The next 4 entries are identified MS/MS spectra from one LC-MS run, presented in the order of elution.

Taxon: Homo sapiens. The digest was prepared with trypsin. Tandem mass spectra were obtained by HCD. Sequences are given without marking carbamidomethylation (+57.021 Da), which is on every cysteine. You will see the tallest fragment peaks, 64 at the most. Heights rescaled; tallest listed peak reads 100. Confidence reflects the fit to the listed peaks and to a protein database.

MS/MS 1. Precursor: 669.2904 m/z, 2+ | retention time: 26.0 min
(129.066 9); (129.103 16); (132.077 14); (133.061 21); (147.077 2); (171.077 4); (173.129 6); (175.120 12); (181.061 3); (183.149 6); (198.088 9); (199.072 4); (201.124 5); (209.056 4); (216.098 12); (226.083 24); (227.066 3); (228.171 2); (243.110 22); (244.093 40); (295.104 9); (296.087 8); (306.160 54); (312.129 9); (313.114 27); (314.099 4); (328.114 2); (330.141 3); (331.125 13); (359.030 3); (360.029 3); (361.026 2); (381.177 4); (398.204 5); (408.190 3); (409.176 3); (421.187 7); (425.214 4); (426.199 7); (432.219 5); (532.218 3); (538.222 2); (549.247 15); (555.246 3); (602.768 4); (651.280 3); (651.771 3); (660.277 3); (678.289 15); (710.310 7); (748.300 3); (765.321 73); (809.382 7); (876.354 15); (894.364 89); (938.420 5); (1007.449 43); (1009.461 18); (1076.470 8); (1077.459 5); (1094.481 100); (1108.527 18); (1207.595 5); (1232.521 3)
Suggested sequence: N[Deamidated]QSLESEQDMR
Estimated probability: 0.85
Not ruled out: NQ[Deamidated]SLESEQDMR 0.10
These differ only in where the modification sits.
Explained intensity: 70%
Observed mass: 1336.566 Da
Residues the ladder does not order: N1-Q2
Peak assignments (first sequence):
ion	m/z
int SL-CO	173.129
y1+	175.120
int SL	201.124
a2+	216.098
b2-H2O+	226.083
b2-NH3+	227.066
b2+	244.093
y2+	306.160
b3-H2O+	313.114
b3-NH3+	314.099
b3+	331.125
y3+	421.187
b4-H2O+	426.199
y4-NH3+	532.218
y4+	549.247
b5-H2O+	555.246
y10-H2O++	602.768
y5+	678.289
y6-NH3+	748.300
y6+	765.321
y7-H2O+	876.354
y7+	894.364
y8+	1007.449
y9-H2O+	1076.470
y9-NH3+	1077.459
y9+	1094.481

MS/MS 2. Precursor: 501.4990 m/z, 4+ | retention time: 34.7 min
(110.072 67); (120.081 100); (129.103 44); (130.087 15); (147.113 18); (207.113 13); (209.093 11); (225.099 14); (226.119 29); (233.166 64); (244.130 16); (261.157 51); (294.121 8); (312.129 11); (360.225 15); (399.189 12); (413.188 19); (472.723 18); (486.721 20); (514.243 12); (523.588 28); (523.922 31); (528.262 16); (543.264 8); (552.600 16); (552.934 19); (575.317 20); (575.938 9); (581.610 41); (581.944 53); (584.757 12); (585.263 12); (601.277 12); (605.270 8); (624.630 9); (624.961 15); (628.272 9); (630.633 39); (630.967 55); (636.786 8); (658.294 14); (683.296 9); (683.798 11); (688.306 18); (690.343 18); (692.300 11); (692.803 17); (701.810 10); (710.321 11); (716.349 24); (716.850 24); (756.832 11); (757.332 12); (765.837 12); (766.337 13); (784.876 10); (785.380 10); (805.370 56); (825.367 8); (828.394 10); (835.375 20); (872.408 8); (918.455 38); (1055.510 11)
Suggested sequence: LFSSHYNVHIDDSQVNK
Estimated probability: 0.99
Not ruled out: none
Explained intensity: 71%
Observed mass: 2001.967 Da
Residues the ladder does not order: Y6-V8, S13-Q14
Peak assignments:
ion	m/z
imm. H	110.072
imm. F	120.081
y1-H2O+	129.103
y1-NH3+	130.087
y1+	147.113
int SH	225.099
a2+	233.166
y2-NH3+	244.130
b2+	261.157
int SSH-H2O	294.121
int SSH	312.129
y3+	360.225
int HYNV	514.243
y13+++	523.588
y13+++ isotope	523.922
y9++	528.262
b9++	543.264
y14+++	552.600
y14+++ isotope	552.934
y5+	575.317
b15+++	581.610
b15+++ isotope	581.944
y16+++	630.633
y16+++ isotope	630.967
y6+	690.343
y12++	716.349
y12++ isotope	716.850
y13++	784.876
y13++ isotope	785.380
y7+	805.370
y14++	828.394
y8+	918.455
y9+	1055.510

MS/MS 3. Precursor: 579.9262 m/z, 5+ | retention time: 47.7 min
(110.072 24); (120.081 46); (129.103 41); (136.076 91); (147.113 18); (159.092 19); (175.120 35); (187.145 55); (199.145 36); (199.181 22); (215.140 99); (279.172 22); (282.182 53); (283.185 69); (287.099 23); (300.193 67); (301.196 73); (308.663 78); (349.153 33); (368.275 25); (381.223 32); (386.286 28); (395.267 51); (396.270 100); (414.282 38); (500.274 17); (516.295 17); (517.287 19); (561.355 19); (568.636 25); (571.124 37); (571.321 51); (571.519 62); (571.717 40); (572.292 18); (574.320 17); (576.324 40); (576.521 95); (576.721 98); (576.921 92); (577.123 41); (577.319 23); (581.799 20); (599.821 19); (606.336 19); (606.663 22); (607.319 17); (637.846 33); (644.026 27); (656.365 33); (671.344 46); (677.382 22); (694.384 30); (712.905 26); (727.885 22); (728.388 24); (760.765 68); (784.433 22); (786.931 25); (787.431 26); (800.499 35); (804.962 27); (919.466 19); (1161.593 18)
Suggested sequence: TRRSDTSLRAALIIQNWYRGYKAR
Estimated probability: 0.90
Not ruled out: none
Explained intensity: 36%
Observed mass: 2894.595 Da
Residues the ladder does not order: T1-D5, T6-L12, N16-A23
Peak assignments:
ion	m/z
imm. Y	136.076
imm. W	159.092
y1+	175.120
b5++	308.663
p-H2O^5	576.324
p-NH3^5	576.521
p-NH3^5 isotope	576.721
p-NH3^5 2nd isotope	576.921
p-NH3^5 3rd isotope	577.123
y5-NH3+	577.319
b11-NH3++	599.821
y9++	607.319
b12-NH3++	656.365
y10++	671.344
b13-NH3++	712.905
y11++	727.885
y11++ isotope	728.388
y19+++	760.765
y12++	784.433

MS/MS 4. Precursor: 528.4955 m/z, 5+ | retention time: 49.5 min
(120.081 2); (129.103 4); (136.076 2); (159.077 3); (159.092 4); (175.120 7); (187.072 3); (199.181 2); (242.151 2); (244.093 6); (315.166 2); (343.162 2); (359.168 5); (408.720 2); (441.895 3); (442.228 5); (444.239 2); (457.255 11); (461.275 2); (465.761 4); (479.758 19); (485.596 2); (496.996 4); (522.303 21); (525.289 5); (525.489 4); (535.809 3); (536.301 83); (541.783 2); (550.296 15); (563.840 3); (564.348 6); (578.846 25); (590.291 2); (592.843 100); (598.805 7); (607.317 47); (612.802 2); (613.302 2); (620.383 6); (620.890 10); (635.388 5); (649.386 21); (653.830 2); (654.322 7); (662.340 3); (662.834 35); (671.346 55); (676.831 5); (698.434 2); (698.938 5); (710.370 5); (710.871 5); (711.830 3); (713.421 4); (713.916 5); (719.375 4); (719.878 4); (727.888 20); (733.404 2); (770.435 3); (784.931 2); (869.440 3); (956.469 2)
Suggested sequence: RSDTSLRAALIIQNWYRGYKAR
Estimated probability: 0.99
Not ruled out: none
Explained intensity: 71%
Observed mass: 2637.441 Da
Residues the ladder does not order: R1-D3, T4-R7, Y16-A21
Peak assignments:
ion	m/z
imm. Y	136.076
imm. W	159.092
y1+	175.120
int IQ	242.151
b3+	359.168
b7++	408.720
b8++	444.239
y7++	457.255
b9++	479.758
y11+++	485.596
b10++	536.301
y8-NH3++	541.783
y8++	550.296
b11++	592.843
y9-NH3++	598.805
y9++	607.317
b12++	649.386
y10-NH3++	662.834
y10++	671.346
b13++	713.421
y11-NH3++	719.375
y11-NH3++ isotope	719.878
y11++	727.888
b14++	770.435